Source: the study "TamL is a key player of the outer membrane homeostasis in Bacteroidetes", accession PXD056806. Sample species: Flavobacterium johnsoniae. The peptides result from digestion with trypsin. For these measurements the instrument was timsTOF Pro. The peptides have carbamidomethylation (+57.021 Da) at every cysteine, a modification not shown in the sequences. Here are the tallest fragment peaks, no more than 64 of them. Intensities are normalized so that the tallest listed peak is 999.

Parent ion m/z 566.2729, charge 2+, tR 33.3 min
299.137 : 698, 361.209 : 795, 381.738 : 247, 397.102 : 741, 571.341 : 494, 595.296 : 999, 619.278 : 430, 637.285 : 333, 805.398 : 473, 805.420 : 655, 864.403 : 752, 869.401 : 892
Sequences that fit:
* YYSM(+15.99)PIDVK - 90%
Formula: C52H78N10O16S
Error: -0.5 ppm
Matched intensity: 35%
Backbone bonds with an ion: 3 of 8
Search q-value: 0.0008
Precursor neutral mass: 1130.531 Da
Order not fixed by the main ion series: S3-M4, P5-I6, D7-K9
Interpreted peaks: a2 (299.14) | y3 (361.21) | y5 (571.34) | y7 (805.42)